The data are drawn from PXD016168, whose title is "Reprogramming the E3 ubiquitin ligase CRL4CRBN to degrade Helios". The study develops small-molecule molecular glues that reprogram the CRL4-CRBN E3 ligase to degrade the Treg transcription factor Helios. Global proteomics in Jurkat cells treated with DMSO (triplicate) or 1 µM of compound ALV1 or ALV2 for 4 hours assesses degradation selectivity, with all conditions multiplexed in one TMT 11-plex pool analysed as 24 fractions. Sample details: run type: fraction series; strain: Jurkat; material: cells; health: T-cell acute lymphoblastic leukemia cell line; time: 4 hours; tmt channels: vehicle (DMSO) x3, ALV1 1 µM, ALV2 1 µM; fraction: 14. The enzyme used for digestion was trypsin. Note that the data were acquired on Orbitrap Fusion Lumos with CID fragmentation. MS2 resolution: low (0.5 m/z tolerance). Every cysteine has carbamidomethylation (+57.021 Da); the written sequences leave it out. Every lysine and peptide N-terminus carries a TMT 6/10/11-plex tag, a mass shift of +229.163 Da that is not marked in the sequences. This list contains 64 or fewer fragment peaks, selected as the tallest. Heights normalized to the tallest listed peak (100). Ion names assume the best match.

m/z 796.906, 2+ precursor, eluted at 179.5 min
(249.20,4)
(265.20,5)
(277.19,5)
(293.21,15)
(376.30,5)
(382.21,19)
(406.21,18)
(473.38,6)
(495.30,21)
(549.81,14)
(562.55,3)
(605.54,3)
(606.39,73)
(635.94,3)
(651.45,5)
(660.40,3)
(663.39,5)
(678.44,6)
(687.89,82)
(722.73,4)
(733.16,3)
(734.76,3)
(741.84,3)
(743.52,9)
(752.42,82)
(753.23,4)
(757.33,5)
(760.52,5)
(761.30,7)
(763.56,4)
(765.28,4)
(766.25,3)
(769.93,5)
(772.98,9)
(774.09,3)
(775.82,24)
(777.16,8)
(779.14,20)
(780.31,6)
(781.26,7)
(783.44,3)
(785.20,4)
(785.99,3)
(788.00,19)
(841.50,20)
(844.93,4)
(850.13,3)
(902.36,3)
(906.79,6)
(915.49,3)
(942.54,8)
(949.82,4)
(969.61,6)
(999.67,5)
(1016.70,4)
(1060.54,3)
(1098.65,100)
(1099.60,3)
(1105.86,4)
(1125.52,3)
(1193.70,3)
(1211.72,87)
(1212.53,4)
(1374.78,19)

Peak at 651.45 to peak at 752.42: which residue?
A difference of 100.97 is observed; it matches threonine (T), residue mass 101.05.

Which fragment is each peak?
382.21 (y3) | 495.30 (y4) | 651.45 (y6) | 660.40 (b4-H2O) | 678.44 (b4) | 752.42 (y7) | 753.23 (y7 iso1) | 788.00 (precursor-H2O++) | 841.50 (b5) | 915.49 (y8) | 942.54 (b6) | 999.67 (b7) | 1060.54 (y9-H2O) | 1098.65 (b8) | 1099.60 (b8 iso1) | 1211.72 (b9) | 1212.53 (b9 iso1) | 1374.78 (b10)

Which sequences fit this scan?
1. GLDYYTGVIYEA, probability 99%

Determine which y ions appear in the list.
y3, y4, y6, y7 and y8.